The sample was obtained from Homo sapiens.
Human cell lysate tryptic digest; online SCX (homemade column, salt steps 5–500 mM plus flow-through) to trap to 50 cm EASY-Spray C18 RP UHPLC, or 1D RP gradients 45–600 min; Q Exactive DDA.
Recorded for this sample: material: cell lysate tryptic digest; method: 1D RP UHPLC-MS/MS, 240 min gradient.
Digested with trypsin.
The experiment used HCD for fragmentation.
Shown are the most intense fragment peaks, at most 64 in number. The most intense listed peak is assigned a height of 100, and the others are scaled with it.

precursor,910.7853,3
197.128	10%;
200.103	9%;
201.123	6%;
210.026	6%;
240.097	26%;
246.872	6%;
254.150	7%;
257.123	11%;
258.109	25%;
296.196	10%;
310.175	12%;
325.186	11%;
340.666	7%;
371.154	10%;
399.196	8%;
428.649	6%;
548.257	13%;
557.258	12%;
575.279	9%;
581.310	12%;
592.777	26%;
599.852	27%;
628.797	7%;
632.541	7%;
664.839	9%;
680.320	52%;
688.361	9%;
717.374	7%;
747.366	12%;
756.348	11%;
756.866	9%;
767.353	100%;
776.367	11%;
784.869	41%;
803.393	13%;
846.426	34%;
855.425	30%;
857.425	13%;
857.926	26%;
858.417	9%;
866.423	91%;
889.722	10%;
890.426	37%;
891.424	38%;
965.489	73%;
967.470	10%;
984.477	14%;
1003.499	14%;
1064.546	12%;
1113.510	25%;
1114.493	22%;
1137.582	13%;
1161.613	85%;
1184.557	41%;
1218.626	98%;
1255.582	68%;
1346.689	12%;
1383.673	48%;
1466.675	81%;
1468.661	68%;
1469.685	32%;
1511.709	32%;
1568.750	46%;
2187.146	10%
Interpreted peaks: 310.175 is y2 +YK | 680.320 is y6 | 340.666 is y6^2+ | 767.353 is y7 +S | 866.423 is y8 +V | 965.489 is y9 +V | 1064.546 is y10 +V | 1161.613 is y11 +P | 581.310 is y11^2+ | 1218.626 is y12 +G | 1346.689 is y13 +Q | 855.425 is b7 | 984.477 is b8 +E | 1113.510 is b9 +E | 557.258 is b9^2+ | 1184.557 is b10 +A | 592.777 is b10^2+ | 1255.582 is b11 +A | 1383.673 is b12 +Q | 1511.709 is b13 +Q | 756.348 is b13^2+ | 1568.750 is b14 +G | 784.869 is b14^2+ | 664.839 is y13-18^2+ | 548.257 is b9-18^2+ | 747.366 is b13-18^2+ | 776.367 is b14-17^2+ | 197.128 is PV internal | 200.103 is AQ internal | 240.097 is QE-18 internal | 254.150 is GPV internal | 257.123 is QQ internal | 258.109 is QE internal | 296.196 is PVV internal | 371.154 is PASD internal | 399.196 is AAQQ internal
Top hit: ELAQRQEEEAAQQGPVVVSPASDYK via the M+1 peak
Match confidence: highly likely
Alternative assignments: none in contention
Modifications: none
Formula: C116H185N33O43
Calculated mass: 2728.3304 Da
Intensity explained: 67%
Source protein: Sperm-associated antigen 7 (SPAG7, O75391)
Residues whose order the peaks leave open: E1-E7, P20-D23, Y24-K25